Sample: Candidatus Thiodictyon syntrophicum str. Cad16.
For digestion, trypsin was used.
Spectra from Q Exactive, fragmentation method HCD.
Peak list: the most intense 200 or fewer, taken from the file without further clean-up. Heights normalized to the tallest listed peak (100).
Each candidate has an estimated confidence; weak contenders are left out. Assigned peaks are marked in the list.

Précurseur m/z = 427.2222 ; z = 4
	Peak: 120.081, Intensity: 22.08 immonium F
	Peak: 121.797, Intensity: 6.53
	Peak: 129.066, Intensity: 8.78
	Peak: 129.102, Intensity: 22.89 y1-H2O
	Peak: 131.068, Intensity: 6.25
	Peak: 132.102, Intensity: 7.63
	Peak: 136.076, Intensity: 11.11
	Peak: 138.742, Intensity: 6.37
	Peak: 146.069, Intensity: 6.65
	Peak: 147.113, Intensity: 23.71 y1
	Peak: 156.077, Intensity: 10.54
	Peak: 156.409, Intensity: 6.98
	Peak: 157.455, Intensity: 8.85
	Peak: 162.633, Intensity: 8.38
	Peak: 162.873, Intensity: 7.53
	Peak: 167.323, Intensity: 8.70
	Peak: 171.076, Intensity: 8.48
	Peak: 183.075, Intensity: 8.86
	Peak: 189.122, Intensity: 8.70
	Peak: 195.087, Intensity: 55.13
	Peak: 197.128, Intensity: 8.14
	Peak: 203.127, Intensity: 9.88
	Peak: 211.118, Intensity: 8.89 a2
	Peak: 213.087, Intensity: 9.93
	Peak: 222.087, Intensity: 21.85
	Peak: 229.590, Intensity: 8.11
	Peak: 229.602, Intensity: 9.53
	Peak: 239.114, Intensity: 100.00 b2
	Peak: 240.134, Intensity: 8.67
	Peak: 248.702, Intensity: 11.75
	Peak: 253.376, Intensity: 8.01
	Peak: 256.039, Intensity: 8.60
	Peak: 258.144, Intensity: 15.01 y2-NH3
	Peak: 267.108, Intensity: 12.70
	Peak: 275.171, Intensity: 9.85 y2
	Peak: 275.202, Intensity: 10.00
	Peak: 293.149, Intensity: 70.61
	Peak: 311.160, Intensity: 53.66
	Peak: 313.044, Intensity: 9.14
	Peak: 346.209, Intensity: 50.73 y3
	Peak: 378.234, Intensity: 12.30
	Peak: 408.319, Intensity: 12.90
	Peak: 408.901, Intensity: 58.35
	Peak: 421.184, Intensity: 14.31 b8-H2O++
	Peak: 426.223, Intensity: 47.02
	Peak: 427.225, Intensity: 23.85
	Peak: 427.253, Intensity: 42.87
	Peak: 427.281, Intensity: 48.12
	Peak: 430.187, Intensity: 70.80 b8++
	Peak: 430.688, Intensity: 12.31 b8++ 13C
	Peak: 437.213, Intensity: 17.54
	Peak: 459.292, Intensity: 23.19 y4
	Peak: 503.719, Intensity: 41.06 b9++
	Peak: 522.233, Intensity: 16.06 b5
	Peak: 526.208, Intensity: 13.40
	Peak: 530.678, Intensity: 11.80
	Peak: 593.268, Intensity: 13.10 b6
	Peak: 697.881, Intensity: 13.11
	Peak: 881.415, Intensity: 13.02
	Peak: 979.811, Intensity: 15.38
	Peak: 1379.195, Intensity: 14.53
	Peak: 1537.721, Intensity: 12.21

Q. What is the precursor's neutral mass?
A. Multiplying (m/z − 1.00728) by 4 gives a neutral mass of 1704.860 Da.

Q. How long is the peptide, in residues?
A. Its length is 15 residues.

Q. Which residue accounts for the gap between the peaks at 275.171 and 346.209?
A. The spacing comes out at 71.038. That corresponds to alanine (A), residue mass 71.037.

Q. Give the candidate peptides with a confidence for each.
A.
#1 THPDAAEHFLQLAQK: 99%

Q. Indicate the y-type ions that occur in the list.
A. y1, y2, y3 and y4.

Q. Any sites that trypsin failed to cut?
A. None were missed.

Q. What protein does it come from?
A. Pyruvate-flavodoxin oxidoreductase (THSYN_04340, A0A2K8U3Z8), residues 1155 to 1169.